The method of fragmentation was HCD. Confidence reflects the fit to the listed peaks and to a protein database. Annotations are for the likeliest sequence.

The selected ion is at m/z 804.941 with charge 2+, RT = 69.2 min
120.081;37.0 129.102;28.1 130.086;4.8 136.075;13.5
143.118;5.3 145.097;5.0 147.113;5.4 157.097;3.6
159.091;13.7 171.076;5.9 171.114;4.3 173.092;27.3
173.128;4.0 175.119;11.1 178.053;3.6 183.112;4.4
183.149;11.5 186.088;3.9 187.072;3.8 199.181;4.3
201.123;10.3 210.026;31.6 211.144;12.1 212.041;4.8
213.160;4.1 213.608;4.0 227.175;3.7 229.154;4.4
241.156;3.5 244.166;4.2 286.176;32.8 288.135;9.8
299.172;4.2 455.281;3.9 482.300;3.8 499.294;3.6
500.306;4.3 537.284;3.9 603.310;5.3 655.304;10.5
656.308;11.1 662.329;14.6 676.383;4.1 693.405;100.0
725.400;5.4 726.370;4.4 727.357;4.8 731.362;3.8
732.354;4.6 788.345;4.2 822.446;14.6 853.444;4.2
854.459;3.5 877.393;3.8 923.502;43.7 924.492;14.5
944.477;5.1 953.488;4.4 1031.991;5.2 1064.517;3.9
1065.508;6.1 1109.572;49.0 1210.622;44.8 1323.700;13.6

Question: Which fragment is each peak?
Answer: 499.29 -> y5, 693.41 -> y7, 822.45 -> y8, 923.50 -> y9, 1109.57 -> y10, 1210.62 -> y11, 1323.70 -> y12, 173.09 -> b2, 286.18 -> b3, 500.31 -> b5, 676.38 -> y7-NH3, 482.30 -> b5-H2O, 145.10 -> a2, 199.18 -> internal LL-CO, 227.18 -> internal LL, 288.14 -> internal TW, 159.09 -> immonium W

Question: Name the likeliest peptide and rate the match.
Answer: {"TALLTWTEPPVRPAG": 0.99}

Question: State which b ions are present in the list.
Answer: b2, b3 and b5.

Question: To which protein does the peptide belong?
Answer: Tenascin-X (TNXB, P22105), residues 3948 to 3962.

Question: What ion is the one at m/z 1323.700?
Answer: It is y12 at m/z 1323.700: the last 12 residues (LTWTEPPVRPAG), charge 1+.